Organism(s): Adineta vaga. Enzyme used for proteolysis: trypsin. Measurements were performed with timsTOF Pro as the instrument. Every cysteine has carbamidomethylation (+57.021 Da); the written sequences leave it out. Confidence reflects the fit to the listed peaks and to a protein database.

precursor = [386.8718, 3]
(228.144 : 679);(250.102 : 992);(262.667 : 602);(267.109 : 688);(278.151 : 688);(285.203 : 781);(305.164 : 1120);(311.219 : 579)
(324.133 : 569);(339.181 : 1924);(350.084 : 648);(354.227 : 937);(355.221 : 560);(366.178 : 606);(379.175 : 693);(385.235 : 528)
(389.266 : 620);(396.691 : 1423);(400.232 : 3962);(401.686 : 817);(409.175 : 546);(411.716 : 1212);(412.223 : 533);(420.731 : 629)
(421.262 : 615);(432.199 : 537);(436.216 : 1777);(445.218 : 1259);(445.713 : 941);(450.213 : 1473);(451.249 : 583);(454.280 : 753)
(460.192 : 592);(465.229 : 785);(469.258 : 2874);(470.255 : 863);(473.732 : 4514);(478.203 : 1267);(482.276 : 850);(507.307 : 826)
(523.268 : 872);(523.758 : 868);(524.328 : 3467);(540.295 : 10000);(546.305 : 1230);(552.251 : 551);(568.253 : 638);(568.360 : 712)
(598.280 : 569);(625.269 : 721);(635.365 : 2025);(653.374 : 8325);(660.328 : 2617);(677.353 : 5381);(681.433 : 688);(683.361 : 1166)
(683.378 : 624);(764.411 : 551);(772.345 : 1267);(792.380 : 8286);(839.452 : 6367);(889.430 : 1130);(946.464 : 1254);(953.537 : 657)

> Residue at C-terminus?
The residue is arginine (R).

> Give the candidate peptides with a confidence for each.
IVGPDHAFFR - 0.99

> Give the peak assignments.
- 305.16: y2-NH3
- 324.13: int DHA
- 339.18: y5++
- 396.69: y6++
- 436.22: y7-H2O++
- 445.22: y7++
- 451.25: y3-H2O
- 469.26: y3
- 473.73: y8++
- 523.27: y9++
- 540.30: y4
- 568.25: int PDHAF
- 660.33: y5-NH3
- 677.35: y5
- 792.38: y6
- 889.43: y7
- 946.46: y8
Probably mixed in: RKDPVLWEHVLR/4 at m/z 387.72, with b2 285.20, b3 400.23, y4 524.33, y5 653.37, y6 839.45